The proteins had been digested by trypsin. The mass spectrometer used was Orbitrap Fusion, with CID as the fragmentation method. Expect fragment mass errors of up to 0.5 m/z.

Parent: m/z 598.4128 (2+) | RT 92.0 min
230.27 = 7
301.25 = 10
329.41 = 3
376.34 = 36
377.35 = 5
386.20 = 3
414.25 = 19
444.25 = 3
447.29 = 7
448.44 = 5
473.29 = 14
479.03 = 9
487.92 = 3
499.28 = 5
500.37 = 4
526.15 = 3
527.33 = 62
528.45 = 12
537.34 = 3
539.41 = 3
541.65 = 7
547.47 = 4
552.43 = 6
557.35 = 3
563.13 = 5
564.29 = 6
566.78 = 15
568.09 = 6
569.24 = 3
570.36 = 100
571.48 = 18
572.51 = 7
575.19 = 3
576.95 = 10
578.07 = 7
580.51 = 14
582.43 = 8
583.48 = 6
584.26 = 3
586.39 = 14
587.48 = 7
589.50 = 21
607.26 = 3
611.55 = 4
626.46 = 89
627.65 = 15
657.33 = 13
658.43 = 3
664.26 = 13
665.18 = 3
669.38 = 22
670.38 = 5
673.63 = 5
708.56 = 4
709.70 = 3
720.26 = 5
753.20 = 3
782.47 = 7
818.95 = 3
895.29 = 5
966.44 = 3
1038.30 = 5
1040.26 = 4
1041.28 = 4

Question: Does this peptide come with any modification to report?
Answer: Yes, it has a TMT 6/10/11-plex tag on the N-terminus and a TMT 6/10/11-plex tag on K7.

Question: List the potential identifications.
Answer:
  (+229.16)-ALLVPPK(+229.16) (confidence 0.99)

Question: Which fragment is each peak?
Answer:
- b1, 301.25
- y1, 376.34
- y1 isotope, 377.35
- a2, 386.20
- b2, 414.25
- y2, 473.29
- a3, 499.28
- b3, 527.33
- b3 isotope, 528.45
- y3-H2O, 552.43
- y3, 570.36
- y3 isotope, 571.48
- p-H2O++, 589.50
- b4, 626.46
- b4 isotope, 627.65
- y4, 669.38
- y4 isotope, 670.38
- y5, 782.47